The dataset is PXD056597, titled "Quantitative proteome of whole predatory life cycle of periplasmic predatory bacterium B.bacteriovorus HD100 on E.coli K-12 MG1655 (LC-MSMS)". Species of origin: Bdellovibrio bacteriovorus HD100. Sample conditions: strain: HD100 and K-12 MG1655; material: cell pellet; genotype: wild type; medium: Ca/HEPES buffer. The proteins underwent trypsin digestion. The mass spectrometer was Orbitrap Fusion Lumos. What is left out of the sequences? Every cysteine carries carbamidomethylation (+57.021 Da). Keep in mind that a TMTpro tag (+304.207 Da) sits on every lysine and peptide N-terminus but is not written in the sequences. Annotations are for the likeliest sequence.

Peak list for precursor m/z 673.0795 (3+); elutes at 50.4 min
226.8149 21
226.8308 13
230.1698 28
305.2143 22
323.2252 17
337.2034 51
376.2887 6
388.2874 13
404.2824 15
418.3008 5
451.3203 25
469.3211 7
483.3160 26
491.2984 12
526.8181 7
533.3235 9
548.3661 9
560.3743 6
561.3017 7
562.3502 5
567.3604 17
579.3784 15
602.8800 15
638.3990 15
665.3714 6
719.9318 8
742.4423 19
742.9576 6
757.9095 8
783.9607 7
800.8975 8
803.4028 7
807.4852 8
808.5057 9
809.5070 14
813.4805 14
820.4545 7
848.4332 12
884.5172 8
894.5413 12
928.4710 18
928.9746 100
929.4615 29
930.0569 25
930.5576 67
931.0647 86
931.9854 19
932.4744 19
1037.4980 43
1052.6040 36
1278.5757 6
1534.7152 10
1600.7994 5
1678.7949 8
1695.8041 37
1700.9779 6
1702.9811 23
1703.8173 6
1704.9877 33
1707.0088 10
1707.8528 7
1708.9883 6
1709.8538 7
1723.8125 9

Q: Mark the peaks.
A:
y_1 451.32
y_2 579.38
y_3 742.44
y_4 813.48
y_5 884.52
y_7 1052.60
y_8++ 742.96
y_9++ 807.49
b_1 404.28
b_2 533.32
b_3++ 483.32
b_5++ 567.36
b_6++ 602.88
b_7++ 638.40
b_8++ 719.93
b_9++ 783.96
y_2-NH3 562.35
a_1 376.29
cleaved tag 305.21

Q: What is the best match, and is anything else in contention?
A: VEKPAAAYQK (0.99)

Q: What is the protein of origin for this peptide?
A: J domain-containing protein (Bd3790, Q6MGX9), residues 106 to 115.

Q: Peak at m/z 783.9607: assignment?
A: Ion b_9++ is the peak at m/z 783.9607: the first 9 residues (VEKPAAAYQ), charge 2+.

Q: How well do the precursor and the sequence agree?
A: Expected m/z 673.0803; deviation -1.1 ppm.

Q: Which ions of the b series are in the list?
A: b1, b2, b3, b5, b6, b7, b8 and b9.